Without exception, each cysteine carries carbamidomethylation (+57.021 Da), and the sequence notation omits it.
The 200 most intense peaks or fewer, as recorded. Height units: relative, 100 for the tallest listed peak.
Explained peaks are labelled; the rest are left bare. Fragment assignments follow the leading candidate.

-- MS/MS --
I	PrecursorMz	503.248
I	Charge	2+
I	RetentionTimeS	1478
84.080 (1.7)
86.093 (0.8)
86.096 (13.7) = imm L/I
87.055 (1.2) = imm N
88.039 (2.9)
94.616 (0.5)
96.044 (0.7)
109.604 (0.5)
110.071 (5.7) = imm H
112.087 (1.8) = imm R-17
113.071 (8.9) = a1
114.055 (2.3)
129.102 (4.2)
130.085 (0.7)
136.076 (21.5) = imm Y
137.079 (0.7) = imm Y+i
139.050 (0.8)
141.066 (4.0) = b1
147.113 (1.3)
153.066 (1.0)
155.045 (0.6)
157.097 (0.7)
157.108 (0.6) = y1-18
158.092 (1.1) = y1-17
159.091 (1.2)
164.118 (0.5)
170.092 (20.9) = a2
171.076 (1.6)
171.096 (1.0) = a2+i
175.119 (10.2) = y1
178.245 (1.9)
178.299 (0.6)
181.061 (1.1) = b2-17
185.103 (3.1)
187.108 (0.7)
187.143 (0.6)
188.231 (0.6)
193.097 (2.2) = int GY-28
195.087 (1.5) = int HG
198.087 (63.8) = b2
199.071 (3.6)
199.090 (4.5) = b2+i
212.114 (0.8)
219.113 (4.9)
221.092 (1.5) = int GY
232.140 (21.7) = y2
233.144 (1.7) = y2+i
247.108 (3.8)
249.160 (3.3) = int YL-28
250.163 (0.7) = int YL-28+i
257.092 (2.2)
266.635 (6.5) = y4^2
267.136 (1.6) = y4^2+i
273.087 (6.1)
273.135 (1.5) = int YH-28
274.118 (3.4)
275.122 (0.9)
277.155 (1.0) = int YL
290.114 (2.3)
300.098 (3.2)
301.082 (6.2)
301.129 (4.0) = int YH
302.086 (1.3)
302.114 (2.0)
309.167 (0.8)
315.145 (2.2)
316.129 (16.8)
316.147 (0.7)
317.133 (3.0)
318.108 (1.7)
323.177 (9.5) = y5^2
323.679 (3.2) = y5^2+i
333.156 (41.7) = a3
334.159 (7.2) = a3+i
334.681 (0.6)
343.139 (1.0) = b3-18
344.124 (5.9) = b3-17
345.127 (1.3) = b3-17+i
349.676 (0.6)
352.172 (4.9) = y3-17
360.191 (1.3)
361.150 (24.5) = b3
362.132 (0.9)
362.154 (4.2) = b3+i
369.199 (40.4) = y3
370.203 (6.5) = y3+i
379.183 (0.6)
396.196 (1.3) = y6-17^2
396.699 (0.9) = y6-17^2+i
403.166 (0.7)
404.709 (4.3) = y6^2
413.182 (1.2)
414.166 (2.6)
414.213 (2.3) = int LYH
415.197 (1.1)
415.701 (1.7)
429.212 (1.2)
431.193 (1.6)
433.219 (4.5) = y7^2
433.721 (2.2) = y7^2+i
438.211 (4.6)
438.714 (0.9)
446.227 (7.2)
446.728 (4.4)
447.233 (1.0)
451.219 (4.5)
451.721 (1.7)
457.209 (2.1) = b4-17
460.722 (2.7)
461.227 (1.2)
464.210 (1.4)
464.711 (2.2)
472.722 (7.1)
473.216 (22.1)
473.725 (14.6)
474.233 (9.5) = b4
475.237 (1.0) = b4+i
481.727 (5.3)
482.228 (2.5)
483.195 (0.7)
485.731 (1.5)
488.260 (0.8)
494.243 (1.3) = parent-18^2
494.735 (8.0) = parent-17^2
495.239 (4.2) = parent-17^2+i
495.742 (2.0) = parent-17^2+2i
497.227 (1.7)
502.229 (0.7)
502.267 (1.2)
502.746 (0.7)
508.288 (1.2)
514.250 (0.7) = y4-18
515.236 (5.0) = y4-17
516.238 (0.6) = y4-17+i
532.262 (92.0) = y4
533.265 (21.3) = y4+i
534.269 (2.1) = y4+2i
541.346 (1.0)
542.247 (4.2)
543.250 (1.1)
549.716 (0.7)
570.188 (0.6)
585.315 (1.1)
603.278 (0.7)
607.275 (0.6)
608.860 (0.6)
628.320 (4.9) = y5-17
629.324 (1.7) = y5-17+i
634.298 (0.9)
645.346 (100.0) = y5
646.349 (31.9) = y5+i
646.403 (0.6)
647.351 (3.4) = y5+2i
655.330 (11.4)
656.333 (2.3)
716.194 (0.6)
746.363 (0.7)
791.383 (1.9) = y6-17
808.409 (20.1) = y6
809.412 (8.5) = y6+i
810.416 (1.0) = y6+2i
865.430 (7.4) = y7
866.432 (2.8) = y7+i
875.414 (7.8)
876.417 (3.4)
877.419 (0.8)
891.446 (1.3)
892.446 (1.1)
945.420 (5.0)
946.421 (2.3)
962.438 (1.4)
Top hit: (+26.02)-NGYLYHGR [80%]

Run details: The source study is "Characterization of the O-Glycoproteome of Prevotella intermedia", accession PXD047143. The biological material was derived from Prevotella intermedia ATCC 25611 = DSM 20706. Proteins were cut into peptides with trypsin. The instrument used was Orbitrap Fusion Lumos.